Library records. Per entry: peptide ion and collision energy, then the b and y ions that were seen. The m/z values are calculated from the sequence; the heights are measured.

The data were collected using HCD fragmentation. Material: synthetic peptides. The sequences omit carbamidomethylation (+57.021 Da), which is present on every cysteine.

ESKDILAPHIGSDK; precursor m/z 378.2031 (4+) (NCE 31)
147.113	318	y1
262.140	89	y2
328.672	819	y6^2
349.172	48	y3
377.198	999	y7^2
389.212	14	y11^3
406.193	443	y4
412.717	235	y8^2
460.204	99	b4
469.259	30	y9^2
519.277	559	y5
573.288	78	b5
656.336	326	y6
753.389	226	y7
824.426	22	y8
937.510	14	y9

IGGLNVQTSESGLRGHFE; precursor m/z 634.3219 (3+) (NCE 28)
148.060	44	y1
171.113	191	b2
228.134	392	b3
295.129	135	y2
341.218	54	b4
408.212	8	y7^2
432.188	19	y3
451.728	48	y8^2
455.261	67	b5
489.209	48	y4
516.249	23	y9^2
554.330	60	b6
559.765	107	y10^2
610.289	326	y11^2
645.310	44	y5
674.318	585	y12^2
682.388	11	b7
723.852	381	y13^2
758.394	20	y6
780.874	602	y14^2
803.918	86	b16^2
815.416	69	y7
837.416	77	y15^2
865.926	273	y16^2
894.437	999	y17^2
902.448	114	y8
1031.490	52	y9
1118.522	127	y10
1219.570	140	y11
1347.629	88	y12

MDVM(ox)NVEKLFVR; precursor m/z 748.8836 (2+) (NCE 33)
175.119	355	y1
247.075	743	b2
274.187	137	y2
346.143	404	b3
421.256	414	y3
445.777	28	y7^2
493.179	162	b4
502.798	153	y8^2
534.340	413	y4
576.316	400	y9^2
607.221	92	b5
625.850	600	y10^2
662.435	421	y5
683.363	192	y11^2
706.290	90	b6
791.477	999	y6
835.332	22	b7
890.546	517	y7
963.427	18	b8
1004.589	819	y8
1076.511	33	b9
1151.624	192	y9
1223.580	18	b10
1250.693	30	y10
1322.648	15	b11
1365.719	19	y11